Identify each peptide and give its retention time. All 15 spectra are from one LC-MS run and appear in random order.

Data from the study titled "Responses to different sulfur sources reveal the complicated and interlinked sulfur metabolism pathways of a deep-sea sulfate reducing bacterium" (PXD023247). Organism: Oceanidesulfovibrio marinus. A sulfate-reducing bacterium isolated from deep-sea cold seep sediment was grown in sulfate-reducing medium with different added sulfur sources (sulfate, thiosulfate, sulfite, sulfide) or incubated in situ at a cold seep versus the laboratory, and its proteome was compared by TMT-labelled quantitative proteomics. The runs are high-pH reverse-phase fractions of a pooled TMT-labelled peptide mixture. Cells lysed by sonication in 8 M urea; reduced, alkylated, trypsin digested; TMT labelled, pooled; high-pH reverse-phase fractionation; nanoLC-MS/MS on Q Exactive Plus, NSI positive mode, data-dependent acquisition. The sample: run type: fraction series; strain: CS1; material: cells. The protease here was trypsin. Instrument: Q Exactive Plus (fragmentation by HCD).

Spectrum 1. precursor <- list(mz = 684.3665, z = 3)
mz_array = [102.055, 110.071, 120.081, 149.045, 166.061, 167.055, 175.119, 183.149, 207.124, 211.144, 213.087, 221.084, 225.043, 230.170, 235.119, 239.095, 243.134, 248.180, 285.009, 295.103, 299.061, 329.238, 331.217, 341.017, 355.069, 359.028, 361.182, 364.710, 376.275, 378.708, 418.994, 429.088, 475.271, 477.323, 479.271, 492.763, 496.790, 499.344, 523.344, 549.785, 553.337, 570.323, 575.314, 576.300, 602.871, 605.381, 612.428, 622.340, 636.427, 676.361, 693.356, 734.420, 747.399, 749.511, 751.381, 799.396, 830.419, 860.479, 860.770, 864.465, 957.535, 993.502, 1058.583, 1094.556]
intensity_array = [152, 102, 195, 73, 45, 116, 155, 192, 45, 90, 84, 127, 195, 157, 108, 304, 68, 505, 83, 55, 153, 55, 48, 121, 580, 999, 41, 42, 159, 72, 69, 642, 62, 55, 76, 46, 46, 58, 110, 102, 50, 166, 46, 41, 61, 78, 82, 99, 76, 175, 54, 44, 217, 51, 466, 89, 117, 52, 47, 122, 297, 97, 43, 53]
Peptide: [TMT6plex]-GTSFEIETPIATTLGER
Certainty: very strong
Other candidates: n/a
Peak assignments: 175.119 y1 | 361.182 y3 | 575.314 y5 | 676.361 y6 | 747.399 y7 | 860.479 y8 | 957.535 y9 | 479.271 y9++ | 1058.583 y10 | 475.271 b3 | 622.340 b4 | 751.381 b5 | 864.465 b6 | 993.502 b7 | 1094.556 b8 | 102.055 immonium E | 120.081 immonium F | 230.170 tag ion
Eluted at 47.4 min

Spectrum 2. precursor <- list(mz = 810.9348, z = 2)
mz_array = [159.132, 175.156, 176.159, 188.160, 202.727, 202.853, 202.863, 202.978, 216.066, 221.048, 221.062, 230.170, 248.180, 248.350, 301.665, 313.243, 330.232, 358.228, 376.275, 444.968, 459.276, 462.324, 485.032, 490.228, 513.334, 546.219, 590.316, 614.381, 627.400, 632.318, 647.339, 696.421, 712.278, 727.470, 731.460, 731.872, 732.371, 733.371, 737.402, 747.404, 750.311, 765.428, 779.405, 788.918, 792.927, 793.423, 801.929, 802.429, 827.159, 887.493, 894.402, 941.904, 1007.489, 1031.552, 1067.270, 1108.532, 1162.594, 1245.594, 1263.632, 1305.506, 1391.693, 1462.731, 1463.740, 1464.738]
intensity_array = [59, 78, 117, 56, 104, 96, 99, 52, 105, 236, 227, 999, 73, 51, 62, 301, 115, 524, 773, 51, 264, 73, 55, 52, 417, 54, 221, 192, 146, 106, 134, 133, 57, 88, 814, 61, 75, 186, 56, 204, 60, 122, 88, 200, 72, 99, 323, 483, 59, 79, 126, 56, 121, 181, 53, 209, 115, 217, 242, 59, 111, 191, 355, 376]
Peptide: [TMT6plex]-QTMGSC[Carbamidomethyl]LTHK[TMT6plex]
Certainty: very strong
Other candidates: n/a
Peak assignments: 376.275 y1 | 513.334 y2 | 614.381 y3 | 727.470 y4 | 887.493 y5 | 1031.552 y7 | 1162.594 y8 | 1263.632 y9 | 632.318 y9++ | 358.228 b1 | 459.276 b2 | 590.316 b3 | 647.339 b4 | 894.402 b6 | 1007.489 b7 | 1108.532 b8 | 1245.594 b9 | 330.232 a1 | 801.929 parent-H2O++ | 802.429 parent-NH3++ | 230.170 tag ion
Eluted at 18.9 min

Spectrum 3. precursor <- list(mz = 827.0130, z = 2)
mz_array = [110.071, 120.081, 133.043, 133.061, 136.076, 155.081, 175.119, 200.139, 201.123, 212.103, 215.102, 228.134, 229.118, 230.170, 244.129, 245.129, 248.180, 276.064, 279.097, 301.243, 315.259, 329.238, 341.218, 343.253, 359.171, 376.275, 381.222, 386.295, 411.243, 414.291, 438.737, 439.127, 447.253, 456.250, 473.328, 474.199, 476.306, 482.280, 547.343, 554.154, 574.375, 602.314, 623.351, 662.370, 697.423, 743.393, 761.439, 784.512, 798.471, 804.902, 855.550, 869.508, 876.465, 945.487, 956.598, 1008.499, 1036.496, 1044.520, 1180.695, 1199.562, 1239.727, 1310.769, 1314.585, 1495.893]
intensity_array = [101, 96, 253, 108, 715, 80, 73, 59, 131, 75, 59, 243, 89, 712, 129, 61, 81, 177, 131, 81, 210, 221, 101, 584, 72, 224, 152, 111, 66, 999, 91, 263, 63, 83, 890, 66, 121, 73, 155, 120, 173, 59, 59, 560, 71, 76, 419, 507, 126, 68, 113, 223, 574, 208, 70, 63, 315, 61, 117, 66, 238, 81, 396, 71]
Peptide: [TMT6plex]-IAPWTAPLTPK[TMT6plex]
Certainty: very strong
Other candidates: n/a
Peak assignments: 376.275 y1 | 473.328 y2 | 574.375 y3 | 784.512 y5 | 855.550 y6 | 956.598 y7 | 1239.727 y9 | 1310.769 y10 | 343.253 b1 | 414.291 b2 | 697.423 b4 | 798.471 b5 | 869.508 b6 | 1180.695 b9 | 315.259 a1 | 386.295 a2 | 359.171 int(WTA) | 230.170 tag ion
Eluted at 49.2 min

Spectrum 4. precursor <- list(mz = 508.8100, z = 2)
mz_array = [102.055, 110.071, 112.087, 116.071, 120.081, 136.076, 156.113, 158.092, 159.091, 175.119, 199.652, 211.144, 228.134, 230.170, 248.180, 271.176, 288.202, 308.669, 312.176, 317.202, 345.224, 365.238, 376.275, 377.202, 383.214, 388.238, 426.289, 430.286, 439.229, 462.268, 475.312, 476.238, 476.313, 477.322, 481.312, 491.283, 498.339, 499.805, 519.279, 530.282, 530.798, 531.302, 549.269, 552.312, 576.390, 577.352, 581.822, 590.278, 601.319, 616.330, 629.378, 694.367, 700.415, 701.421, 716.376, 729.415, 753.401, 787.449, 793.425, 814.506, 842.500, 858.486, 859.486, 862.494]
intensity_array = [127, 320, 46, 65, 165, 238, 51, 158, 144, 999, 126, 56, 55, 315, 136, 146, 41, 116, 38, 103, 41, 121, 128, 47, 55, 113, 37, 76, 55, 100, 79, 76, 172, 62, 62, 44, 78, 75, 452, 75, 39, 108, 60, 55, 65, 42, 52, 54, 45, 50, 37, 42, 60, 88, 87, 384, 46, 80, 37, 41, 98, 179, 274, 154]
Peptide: [TMT6plex]-SAMPLLR
Certainty: very strong
Other candidates: n/a
Peak assignments: 175.119 y1 | 288.202 y2 | 498.339 y4 | 629.378 y5 | 700.415 y6 | 317.202 b1 | 388.238 b2 | 519.279 b3 | 616.330 b4 | 729.415 b5 | 842.500 b6 | 158.092 y1-NH3 | 271.176 y2-NH3 | 481.312 y4-NH3 | 491.283 a3 | 701.421 a5 | 814.506 a6 | 499.805 parent-H2O++ | 112.087 immonium R-NH3 | 230.170 tag ion
Eluted at 32.9 min

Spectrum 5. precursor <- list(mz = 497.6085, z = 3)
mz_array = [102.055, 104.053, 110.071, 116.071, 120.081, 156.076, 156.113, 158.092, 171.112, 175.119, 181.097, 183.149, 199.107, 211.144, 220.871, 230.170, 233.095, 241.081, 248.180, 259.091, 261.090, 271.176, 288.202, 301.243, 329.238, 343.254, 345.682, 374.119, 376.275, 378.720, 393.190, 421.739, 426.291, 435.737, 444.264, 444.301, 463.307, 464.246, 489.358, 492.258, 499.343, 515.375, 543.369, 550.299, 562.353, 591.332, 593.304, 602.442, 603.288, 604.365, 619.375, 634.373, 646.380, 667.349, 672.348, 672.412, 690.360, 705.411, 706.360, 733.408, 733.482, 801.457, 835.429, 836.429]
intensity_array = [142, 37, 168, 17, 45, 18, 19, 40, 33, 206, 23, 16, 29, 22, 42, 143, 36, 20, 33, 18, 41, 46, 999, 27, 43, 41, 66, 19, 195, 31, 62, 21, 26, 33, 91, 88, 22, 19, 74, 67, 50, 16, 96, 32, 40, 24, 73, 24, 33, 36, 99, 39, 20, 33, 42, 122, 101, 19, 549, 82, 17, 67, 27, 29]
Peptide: [TMT6plex]-ITVEEPTVSMR
Certainty: very strong
Other candidates: n/a
Peak assignments: 175.119 y1 | 393.190 y3 | 492.258 y4 | 593.304 y5 | 690.360 y6 | 345.682 y6++ | 343.254 b1 | 444.301 b2 | 543.369 b3 | 672.412 b4 | 801.457 b5 | 158.092 y1-NH3 | 672.348 y6-H2O | 426.291 b2-H2O | 515.375 a3 | 102.055 immonium E | 104.053 immonium M | 230.170 tag ion
Eluted at 33.8 min

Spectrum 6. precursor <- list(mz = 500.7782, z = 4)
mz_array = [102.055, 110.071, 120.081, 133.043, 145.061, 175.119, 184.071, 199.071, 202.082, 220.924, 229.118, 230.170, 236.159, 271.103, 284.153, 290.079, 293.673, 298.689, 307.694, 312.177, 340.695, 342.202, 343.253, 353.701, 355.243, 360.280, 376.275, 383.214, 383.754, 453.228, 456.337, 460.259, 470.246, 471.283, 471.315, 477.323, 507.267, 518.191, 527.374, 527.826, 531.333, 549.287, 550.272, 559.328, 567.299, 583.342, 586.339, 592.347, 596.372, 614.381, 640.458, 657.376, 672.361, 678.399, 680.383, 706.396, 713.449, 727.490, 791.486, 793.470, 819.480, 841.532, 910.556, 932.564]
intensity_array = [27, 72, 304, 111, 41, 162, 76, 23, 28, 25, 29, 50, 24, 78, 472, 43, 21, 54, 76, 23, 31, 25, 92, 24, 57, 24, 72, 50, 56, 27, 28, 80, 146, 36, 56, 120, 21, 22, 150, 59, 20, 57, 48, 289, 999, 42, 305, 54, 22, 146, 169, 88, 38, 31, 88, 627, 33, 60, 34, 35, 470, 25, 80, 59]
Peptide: [TMT6plex]-LQDAC[Carbamidomethyl]ELDLVHTK[TMT6plex]
Certainty: very strong
Other candidates: n/a
Peak assignments: 376.275 y1 | 477.323 y2 | 614.381 y3 | 307.694 y3++ | 713.449 y4 | 471.283 y6++ | 527.826 y7++ | 592.347 y8++ | 672.361 y9++ | 343.253 b1 | 471.315 b2 | 586.339 b3 | 657.376 b4 | 596.372 y3-H2O | 298.689 y3-H2O++ | 583.342 y8-H2O++ | 342.202 int(LDL) | 518.191 int(C[Carbamidomethyl]ELD) | 102.055 immonium E | 110.071 immonium H | 133.043 immonium C(cam) | 230.170 tag ion
Probably co-isolated: [TMT6plex]-TEVFLLPSAHR (3+, m/z 500.29): 175.119 y1 | 312.177 y2 | 383.214 y3 | 460.259 b2 | 470.246 y4 | 559.328 b3 | 567.299 y5 | 680.383 y6 | 706.396 b4 | 793.470 y7 | 819.480 b5 | 932.564 b6
Eluted at 37.2 min

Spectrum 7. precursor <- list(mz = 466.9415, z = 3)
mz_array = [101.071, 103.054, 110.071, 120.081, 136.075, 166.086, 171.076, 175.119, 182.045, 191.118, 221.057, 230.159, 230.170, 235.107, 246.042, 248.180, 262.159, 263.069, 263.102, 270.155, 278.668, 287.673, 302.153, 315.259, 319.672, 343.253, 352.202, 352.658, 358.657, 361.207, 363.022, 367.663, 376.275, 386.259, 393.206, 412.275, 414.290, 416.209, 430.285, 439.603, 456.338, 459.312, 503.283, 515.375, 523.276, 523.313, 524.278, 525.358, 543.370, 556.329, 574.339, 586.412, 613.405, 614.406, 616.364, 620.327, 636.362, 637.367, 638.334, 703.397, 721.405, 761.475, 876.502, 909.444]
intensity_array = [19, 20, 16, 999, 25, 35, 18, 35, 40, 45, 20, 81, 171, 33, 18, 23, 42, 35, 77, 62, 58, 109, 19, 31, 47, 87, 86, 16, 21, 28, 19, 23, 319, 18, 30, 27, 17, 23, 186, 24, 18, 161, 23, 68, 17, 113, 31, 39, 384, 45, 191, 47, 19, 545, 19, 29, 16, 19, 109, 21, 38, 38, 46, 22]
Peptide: [TMT6plex]-LSLAFDM[Oxidation]K[TMT6plex]
Certainty: very strong
Other candidates: n/a
Peak assignments: 376.275 y1 | 523.313 y2 | 262.159 y2++ | 638.334 y3 | 319.672 y3++ | 393.206 y4++ | 343.253 b1 | 430.285 b2 | 543.370 b3 | 614.406 b4 | 761.475 b5 | 876.502 b6 | 459.312 y2-CH4SO | 230.159 y2-CH4SO++ | 574.339 y3-CH4SO | 620.327 y3-H2O | 287.673 y3-CH4SO++ | 721.405 y4-CH4SO | 361.207 y4-CH4SO++ | 412.275 b2-H2O | 525.358 b3-H2O | 315.259 a1 | 515.375 a3 | 586.412 a4 | 235.107 int(FD-CO) | 263.069 int(DM[Oxidation]) | 263.102 int(FD) | 120.081 immonium F | 230.170 tag ion
Eluted at 43.5 min

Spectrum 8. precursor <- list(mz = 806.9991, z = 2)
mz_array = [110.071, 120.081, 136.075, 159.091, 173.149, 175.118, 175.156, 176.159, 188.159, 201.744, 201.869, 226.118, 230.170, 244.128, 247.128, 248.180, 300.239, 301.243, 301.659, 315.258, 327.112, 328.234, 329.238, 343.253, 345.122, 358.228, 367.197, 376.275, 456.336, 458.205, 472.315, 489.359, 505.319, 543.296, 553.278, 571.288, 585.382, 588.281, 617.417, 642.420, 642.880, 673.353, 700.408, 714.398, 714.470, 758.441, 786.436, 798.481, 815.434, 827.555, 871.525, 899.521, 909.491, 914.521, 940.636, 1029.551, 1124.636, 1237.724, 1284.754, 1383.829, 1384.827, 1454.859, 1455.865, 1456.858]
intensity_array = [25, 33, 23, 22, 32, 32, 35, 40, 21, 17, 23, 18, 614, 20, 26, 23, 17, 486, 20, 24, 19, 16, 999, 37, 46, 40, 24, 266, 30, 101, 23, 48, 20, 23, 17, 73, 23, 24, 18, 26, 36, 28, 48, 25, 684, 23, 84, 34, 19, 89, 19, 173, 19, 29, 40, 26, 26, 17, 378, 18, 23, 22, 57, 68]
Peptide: [TMT6plex]-VPSC[Carbamidomethyl]LLPQLK[TMT6plex]
Certainty: very strong
Other candidates: n/a
Peak assignments: 376.275 y1 | 489.359 y2 | 617.417 y3 | 714.470 y4 | 827.555 y5 | 940.636 y6 | 1284.754 y9 | 642.880 y9++ | 329.238 b1 | 673.353 b4 | 786.436 b5 | 899.521 b6 | 1124.636 b8 | 1237.724 b9 | 301.243 a1 | 758.441 a5 | 871.525 a6 | 798.481 parent-NH3++ | 226.118 int(PQ) | 327.112 int(PSC[Carbamidomethyl]-H2O) | 345.122 int(PSC[Carbamidomethyl]) | 458.205 int(PSC[Carbamidomethyl]L) | 571.288 int(PSC[Carbamidomethyl]LL) | 230.170 tag ion
Eluted at 49.4 min

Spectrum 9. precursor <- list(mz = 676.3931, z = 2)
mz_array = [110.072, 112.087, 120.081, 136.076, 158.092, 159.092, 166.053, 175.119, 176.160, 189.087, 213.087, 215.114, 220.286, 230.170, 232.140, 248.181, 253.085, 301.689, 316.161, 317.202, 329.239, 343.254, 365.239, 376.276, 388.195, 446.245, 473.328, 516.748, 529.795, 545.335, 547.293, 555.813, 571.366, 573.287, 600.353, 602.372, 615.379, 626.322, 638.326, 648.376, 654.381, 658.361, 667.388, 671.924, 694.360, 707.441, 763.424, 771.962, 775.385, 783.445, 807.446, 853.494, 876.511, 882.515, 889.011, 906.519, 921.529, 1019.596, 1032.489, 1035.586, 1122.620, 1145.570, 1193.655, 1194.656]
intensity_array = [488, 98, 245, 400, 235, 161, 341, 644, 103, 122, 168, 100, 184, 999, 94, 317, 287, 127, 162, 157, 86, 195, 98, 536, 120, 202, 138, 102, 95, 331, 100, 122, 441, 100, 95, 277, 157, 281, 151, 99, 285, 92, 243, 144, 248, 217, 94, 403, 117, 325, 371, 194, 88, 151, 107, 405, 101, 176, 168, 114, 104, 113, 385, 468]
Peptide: [TMT6plex]-SETFIVLTGR
Certainty: very strong
Other candidates: n/a
Peak assignments: 175.119 y1 | 232.140 y2 | 545.335 y5 | 1035.586 y9 | 317.202 b1 | 446.245 b2 | 547.293 b3 | 694.360 b4 | 807.446 b5 | 906.519 b6 | 1019.596 b7 | 158.092 y1-NH3 | 215.114 y2-NH3 | 316.161 y3-NH3 | 667.388 parent-H2O++ | 112.087 immonium R-NH3 | 120.081 immonium F | 230.170 tag ion
Eluted at 40.4 min

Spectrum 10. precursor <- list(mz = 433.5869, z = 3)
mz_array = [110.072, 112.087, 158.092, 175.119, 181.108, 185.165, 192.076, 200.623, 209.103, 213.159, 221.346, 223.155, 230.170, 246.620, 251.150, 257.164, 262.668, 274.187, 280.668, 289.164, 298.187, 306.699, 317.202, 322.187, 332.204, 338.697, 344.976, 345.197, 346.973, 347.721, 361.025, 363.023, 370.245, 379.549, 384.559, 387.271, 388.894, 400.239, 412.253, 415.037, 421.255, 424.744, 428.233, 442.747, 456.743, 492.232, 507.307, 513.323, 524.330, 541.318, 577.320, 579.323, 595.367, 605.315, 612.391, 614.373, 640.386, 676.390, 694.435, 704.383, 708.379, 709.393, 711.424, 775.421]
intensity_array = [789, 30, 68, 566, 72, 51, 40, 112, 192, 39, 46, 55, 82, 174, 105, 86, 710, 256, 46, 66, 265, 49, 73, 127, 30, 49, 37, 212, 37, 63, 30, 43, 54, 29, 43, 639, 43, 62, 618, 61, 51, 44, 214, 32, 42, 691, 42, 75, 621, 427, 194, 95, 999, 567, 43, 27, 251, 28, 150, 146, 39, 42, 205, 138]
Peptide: [TMT6plex]-DM[Oxidation]LVAHLVR
Certainty: very strong
Other candidates: n/a
Peak assignments: 175.119 y1 | 274.187 y2 | 387.271 y3 | 524.330 y4 | 262.668 y4++ | 595.367 y5 | 298.187 y5++ | 694.435 y6 | 347.721 y6++ | 345.197 b1 | 492.232 b2 | 605.315 b3 | 704.383 b4 | 775.421 b5 | 456.743 b6++ | 158.092 y1-NH3 | 370.245 y3-NH3 | 507.307 y4-NH3 | 428.233 b2-CH4SO | 541.318 b3-CH4SO | 640.386 b4-CH4SO | 711.424 b5-CH4SO | 317.202 a1 | 577.320 a3 | 676.390 a4 | 412.253 parent-CH4SO+++ | 181.108 int(AH-CO) | 185.165 int(LV-CO) | 209.103 int(AH) | 213.159 int(LV) | 223.155 int(HL-CO) | 251.150 int(HL) | 322.187 int(AHL) | 421.255 int(LVAH) | 110.072 immonium H | 112.087 immonium R-NH3 | 230.170 tag ion
Eluted at 28.3 min

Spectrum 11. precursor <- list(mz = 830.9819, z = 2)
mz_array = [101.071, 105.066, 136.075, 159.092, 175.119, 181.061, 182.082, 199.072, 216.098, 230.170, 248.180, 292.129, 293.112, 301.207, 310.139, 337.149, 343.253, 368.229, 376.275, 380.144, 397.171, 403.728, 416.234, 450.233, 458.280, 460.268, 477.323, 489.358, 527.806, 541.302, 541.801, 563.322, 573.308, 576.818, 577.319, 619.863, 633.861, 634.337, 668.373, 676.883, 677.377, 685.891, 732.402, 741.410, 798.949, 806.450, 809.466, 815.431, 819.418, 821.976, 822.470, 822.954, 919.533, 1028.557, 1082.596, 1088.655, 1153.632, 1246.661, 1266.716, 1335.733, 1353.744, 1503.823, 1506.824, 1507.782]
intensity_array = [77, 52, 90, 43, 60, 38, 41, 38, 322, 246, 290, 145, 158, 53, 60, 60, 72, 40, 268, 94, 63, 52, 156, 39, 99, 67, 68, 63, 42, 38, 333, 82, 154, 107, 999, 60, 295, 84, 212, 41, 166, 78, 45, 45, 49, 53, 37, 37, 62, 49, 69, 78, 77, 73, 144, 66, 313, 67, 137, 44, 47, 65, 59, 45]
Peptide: [TMT6plex]-LDDLEQQLTK[TMT6plex]
Certainty: very strong
Other candidates: n/a
Peak assignments: 376.275 y1 | 477.323 y2 | 1088.655 y7 | 343.253 b1 | 458.280 b2 | 573.308 b3 | 815.431 b5 | 821.976 parent-H2O++ | 822.470 parent-NH3++ | 101.071 immonium Q | 230.170 tag ion
Eluted at 43.2 min

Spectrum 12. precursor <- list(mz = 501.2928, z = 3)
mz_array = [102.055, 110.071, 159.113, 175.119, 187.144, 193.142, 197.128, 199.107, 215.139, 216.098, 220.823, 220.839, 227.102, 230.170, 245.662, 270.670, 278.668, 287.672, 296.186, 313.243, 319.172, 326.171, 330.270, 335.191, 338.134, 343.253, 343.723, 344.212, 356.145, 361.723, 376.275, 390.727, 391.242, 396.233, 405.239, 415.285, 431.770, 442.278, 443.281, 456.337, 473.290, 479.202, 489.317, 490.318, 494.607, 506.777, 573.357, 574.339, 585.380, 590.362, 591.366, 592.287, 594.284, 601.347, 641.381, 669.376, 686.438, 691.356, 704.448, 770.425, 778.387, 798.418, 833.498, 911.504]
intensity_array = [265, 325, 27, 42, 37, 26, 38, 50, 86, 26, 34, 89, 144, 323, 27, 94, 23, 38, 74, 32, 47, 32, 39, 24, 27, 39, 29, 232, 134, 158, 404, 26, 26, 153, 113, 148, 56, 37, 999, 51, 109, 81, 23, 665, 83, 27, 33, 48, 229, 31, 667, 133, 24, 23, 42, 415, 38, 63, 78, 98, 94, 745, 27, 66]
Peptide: [TMT6plex]-NVPEELTNK[TMT6plex]
Certainty: very strong
Other candidates: n/a
Peak assignments: 376.275 y1 | 490.318 y2 | 245.662 y2++ | 591.366 y3 | 296.186 y3++ | 704.448 y4 | 833.498 y5 | 344.212 b1 | 443.281 b2 | 669.376 b4 | 798.418 b5 | 911.504 b6 | 473.290 y2-NH3 | 573.357 y3-H2O | 574.339 y3-NH3 | 287.672 y3-NH3++ | 686.438 y4-H2O | 343.723 y4-H2O++ | 415.285 a2 | 641.381 a4 | 770.425 a5 | 187.144 int(LT-CO) | 197.128 int(VP) | 199.107 int(PE-CO) | 215.139 int(LT) | 216.098 int(TN) | 227.102 int(PE) | 326.171 int(VPE) | 338.134 int(PEE-H2O) | 356.145 int(PEE) | 102.055 immonium E | 230.170 tag ion
Eluted at 28.2 min

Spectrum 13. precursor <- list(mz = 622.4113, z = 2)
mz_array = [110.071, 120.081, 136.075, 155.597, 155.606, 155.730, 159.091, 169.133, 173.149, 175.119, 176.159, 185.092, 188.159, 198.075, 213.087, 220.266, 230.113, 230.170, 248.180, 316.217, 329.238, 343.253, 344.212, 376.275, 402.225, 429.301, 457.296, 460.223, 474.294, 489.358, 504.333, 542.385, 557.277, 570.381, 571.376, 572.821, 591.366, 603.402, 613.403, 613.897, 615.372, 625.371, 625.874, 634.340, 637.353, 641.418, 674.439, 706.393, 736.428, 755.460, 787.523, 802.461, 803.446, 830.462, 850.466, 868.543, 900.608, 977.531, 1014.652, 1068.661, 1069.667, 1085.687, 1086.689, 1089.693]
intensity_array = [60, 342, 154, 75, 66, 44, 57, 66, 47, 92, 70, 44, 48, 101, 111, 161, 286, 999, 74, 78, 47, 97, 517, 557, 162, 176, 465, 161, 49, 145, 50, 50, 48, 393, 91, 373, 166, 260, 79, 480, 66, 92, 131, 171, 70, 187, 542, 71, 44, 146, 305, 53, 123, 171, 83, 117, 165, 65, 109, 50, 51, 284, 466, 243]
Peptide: [TMT6plex]-NLLANLK[TMT6plex]
Certainty: very strong
Other candidates: n/a
Peak assignments: 376.275 y1 | 489.358 y2 | 603.402 y3 | 674.439 y4 | 787.523 y5 | 900.608 y6 | 344.212 b1 | 457.296 b2 | 570.381 b3 | 641.418 b4 | 755.460 b5 | 868.543 b6 | 316.217 a1 | 429.301 a2 | 542.385 a3 | 613.403 parent-H2O++ | 613.897 parent-NH3++ | 230.170 tag ion
Eluted at 42.1 min

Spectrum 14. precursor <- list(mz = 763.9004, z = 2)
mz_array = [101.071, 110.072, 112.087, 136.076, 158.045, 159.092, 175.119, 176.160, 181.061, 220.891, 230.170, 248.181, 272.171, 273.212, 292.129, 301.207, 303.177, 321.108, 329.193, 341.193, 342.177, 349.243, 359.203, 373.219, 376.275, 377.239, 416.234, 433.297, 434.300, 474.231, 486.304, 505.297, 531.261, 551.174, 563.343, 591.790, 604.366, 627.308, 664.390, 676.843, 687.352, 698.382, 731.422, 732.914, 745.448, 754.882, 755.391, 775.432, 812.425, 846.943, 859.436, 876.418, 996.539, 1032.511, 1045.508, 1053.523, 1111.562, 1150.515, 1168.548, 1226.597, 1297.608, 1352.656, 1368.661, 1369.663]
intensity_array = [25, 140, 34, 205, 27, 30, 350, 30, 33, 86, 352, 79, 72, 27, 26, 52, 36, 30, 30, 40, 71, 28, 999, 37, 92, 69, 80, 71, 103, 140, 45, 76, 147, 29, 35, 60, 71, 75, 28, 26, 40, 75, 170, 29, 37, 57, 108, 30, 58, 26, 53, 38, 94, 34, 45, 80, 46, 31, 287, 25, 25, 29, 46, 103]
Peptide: [TMT6plex]-ADDSGALWHAVR
Certainty: very strong
Other candidates: n/a
Peak assignments: 175.119 y1 | 996.539 y9 | 1111.562 y10 | 1226.597 y11 | 301.207 b1 | 416.234 b2 | 531.261 b3 | 859.436 b7 | 1045.508 b8 | 591.790 b9++ | 627.308 b10++ | 676.843 b11++ | 273.212 a1 | 755.391 parent-NH3++ | 110.072 immonium H | 112.087 immonium R-NH3 | 159.092 immonium W | 230.170 tag ion
Eluted at 27.9 min

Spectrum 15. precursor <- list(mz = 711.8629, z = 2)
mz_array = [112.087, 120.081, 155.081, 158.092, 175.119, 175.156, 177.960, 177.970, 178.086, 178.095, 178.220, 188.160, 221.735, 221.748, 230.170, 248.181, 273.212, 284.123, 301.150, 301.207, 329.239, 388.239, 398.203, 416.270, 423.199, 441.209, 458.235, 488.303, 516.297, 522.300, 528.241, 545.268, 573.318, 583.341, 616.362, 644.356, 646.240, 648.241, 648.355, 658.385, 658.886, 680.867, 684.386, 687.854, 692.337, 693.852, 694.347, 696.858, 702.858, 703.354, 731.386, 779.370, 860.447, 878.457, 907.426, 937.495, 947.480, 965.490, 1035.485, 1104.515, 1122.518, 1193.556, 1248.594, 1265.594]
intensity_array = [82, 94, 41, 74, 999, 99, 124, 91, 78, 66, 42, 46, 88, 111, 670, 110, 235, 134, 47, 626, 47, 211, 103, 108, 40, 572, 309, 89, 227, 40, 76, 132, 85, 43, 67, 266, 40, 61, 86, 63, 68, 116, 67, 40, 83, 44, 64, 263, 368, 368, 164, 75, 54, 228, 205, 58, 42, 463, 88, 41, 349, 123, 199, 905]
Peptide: [TMT6plex]-ASQGASFSPGER
Certainty: very strong
Other candidates: n/a
Peak assignments: 175.119 y1 | 458.235 y4 | 545.268 y5 | 692.337 y6 | 779.370 y7 | 907.426 y9 | 1035.485 y10 | 1122.518 y11 | 301.207 b1 | 388.239 b2 | 516.297 b3 | 573.318 b4 | 644.356 b5 | 731.386 b6 | 878.457 b7 | 965.490 b8 | 1248.594 b11 | 158.092 y1-NH3 | 441.209 y4-NH3 | 528.241 y5-NH3 | 1104.515 y11-H2O | 860.447 b7-H2O | 947.480 b8-H2O | 273.212 a1 | 488.303 a3 | 616.362 a5 | 937.495 a8 | 702.858 parent-H2O++ | 703.354 parent-NH3++ | 155.081 int(PG) | 284.123 int(PGE) | 112.087 immonium R-NH3 | 120.081 immonium F | 230.170 tag ion
Eluted at 15.0 min